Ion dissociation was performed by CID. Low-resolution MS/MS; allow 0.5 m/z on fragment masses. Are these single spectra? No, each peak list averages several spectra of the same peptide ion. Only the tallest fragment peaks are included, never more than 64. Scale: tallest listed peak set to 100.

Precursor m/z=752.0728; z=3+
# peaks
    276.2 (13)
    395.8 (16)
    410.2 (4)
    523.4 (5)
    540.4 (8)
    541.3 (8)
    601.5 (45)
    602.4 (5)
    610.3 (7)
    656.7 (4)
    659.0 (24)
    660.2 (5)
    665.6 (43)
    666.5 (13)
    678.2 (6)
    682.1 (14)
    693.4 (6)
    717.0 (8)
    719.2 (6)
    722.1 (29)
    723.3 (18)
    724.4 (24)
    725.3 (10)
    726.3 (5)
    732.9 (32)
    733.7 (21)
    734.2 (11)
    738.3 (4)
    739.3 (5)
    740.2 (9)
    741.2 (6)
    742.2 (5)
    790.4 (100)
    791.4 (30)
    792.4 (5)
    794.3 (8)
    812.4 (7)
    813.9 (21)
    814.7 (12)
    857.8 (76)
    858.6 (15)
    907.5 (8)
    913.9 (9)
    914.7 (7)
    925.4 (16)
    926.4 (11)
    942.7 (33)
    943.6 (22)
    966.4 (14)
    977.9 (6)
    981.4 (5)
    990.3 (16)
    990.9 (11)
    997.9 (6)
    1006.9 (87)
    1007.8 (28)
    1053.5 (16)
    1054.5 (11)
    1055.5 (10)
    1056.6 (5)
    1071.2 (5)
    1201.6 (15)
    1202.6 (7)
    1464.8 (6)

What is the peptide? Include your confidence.
LEGAGLSLALKPSNLPSSQDTR
Chance of being right: 99%
Other candidates: none found

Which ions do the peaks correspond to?
276.2: y2 | 395.8: y7++ | 410.2: b5-H2O | 523.4: b6-H2O | 601.5: y11++ | 665.6: y12++ | 693.4: y6 | 722.1: y13++ | 732.9: b15++ | 790.4: y7 | 791.4: y7 13C | 812.4: b9 | 813.9: y15++ | 857.8: y16++ | 907.5: b10-H2O | 913.9: y17++ | 942.7: y18++ | 977.9: y19++ | 990.3: b20++ | 1006.9: y20++ | 1053.5: b11 | 1054.5: b11 13C | 1071.2: y21++ | 1201.6: y11 | 1202.6: y11 13C | 1464.8: b15

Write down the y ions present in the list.
y2, y6, y7, y11, y12, y13, y15, y16, y17, y18, y19, y20 and y21.

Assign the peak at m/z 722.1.
For m/z 722.1, the assignment is y13++: the last 13 residues (LKPSNLPSSQDTR), charge 2+.

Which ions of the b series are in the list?
b9, b11, b15 and b20.

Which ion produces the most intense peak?
The ion observed at m/z 790.4 is y7. It represents the last 7 residues (PSSQDTR), charge 1+.